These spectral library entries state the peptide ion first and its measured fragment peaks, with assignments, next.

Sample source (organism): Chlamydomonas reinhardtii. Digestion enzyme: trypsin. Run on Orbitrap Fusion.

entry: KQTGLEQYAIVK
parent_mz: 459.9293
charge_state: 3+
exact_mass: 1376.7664
Product m/z|Rel. Int.|label
110.071|30|
120.081|30|b_2-H2O²⁺
129.102|31|y_1-H2O
136.076|33|immonium Y
147.113|22|y_1
149.045|23|
156.077|36|
175.119|38|
185.165|79|
200.102|22|
213.159|18|
215.139|24|
221.084|18|
225.098|64|
231.112|22|
235.082|25|
235.107|19|
240.097|21|
243.133|18|
246.181|39|y_2
281.050|20|
299.061|28|
343.162|20|
352.161|27|
352.209|24|
358.208|16|b_3
359.264|21|y_3
376.193|23|
378.180|42|
398.203|22|b_4-NH3
400.161|17|
415.229|46|b_4
430.302|52|y_4
450.246|30|
477.249|18|
505.235|33|
508.251|51|
514.251|19|
524.751|21|
525.251|22|
528.314|72|b_5
548.285|25|
564.746|17|
573.259|21|
573.761|44|
582.264|59|
585.287|19|
593.365|46|y_5
607.319|46|
618.320|21|
622.792|30|
631.798|38|
648.349|23|
674.329|33|
692.339|72|
704.397|31|y_6-NH3
719.369|18|
721.423|40|y_6
764.367|100|
815.431|23|
866.602|18|
911.435|87|
1312.350|18|
1380.269|18|
END
Estimated confidence: near certain

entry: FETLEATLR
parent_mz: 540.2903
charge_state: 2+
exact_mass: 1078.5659
Product m/z|Rel. Int.|label
120.081|53|immonium F
175.119|8|y_1
186.086|7|
187.144|11|TL-CO internal
191.281|7|
196.736|7|
199.180|23|
205.678|6|
215.138|10|TL internal
227.175|14|
243.011|7|
249.123|57|a_2
277.118|39|b_2
280.847|8|
288.203|8|y_2
297.169|7|
301.058|17|
319.438|7|
320.558|8|
331.547|7|
347.051|8|
348.099|7|
351.447|7|
360.155|13|b_3-H2O
377.113|7|
378.166|10|b_3
389.250|12|y_3
393.591|7|
406.330|7|
429.192|7|
429.736|7|
448.712|7|
460.287|29|y_4
471.344|7|
486.200|8|
506.095|7|
512.366|7|
524.092|8|
525.869|8|
531.284|10|prec-H2O²⁺
581.811|7|
589.330|54|y_5
596.138|8|
616.981|10|
618.674|7|
660.763|7|
694.139|7|
702.414|39|y_6
728.388|7|
738.340|12|
803.462|100|y_7
840.241|7|
851.425|24|
869.375|7|
886.713|7|
900.471|7|
914.493|9|y_8-H2O
923.748|7|
932.507|8|y_8
957.950|8|
995.932|7|
1017.034|7|
1070.484|7|
1075.549|7|
END
Estimated confidence: near certain